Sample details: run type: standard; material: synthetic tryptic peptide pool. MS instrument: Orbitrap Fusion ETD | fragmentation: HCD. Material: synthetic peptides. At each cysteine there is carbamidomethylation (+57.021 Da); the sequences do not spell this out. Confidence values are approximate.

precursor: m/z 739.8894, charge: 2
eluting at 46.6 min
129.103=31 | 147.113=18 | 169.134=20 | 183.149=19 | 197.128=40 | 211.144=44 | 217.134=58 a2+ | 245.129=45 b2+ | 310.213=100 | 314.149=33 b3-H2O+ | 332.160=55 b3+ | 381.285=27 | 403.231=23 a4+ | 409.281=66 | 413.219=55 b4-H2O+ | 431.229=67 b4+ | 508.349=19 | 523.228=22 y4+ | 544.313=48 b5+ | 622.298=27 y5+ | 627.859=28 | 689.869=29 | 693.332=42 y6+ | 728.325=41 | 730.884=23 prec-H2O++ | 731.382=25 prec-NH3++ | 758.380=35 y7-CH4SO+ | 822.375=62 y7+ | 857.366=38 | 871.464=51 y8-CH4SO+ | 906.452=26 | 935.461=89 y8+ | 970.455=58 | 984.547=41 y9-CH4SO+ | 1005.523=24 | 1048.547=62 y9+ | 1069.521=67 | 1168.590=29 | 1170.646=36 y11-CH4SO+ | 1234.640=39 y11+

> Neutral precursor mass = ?
First m/z − 1.00728, then × 2: 1477.764 Da.

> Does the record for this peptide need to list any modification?
Reportable modification: yes; oxidation on M12.

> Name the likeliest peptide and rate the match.
PFSVIIEAVSNM[Oxidation]R
P(correct): 99%

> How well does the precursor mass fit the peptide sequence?
The deviation from the calculated m/z of 739.8872 is +2.9 ppm.